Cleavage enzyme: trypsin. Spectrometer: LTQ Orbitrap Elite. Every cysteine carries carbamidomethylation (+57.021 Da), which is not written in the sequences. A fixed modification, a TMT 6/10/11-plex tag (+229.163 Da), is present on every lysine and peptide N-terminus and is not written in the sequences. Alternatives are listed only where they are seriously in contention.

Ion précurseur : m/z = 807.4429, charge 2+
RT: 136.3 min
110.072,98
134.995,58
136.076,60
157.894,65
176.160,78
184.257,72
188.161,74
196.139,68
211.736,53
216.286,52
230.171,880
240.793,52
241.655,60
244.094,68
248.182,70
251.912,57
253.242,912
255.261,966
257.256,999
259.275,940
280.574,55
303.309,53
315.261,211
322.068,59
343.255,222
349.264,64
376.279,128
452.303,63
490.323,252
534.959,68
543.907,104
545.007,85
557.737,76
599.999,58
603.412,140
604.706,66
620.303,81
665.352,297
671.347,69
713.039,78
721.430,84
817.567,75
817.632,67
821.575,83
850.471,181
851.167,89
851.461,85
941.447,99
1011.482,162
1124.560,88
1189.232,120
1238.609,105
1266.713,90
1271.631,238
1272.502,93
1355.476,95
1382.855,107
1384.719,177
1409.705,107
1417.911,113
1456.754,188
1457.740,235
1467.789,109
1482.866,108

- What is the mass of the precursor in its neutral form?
  Subtract 1.00728 from the m/z and multiply the result by 2: 1612.871 Da.

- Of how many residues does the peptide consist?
  9 residues.

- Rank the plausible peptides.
  IFICSVCEK (99%)

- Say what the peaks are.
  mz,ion
230.171,cleaved tag
315.261,a1
343.255,b1
376.279,y1
490.323,b2
603.412,b3
665.352,y3
850.471,b5
851.461,y5
1011.482,y6
1124.560,y7
1238.609,b8
1271.631,y8

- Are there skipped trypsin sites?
  None.

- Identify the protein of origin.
  C2H2-type domain-containing protein (MGAL_10B092752, A0A8B6CPA9), residues 930 to 938.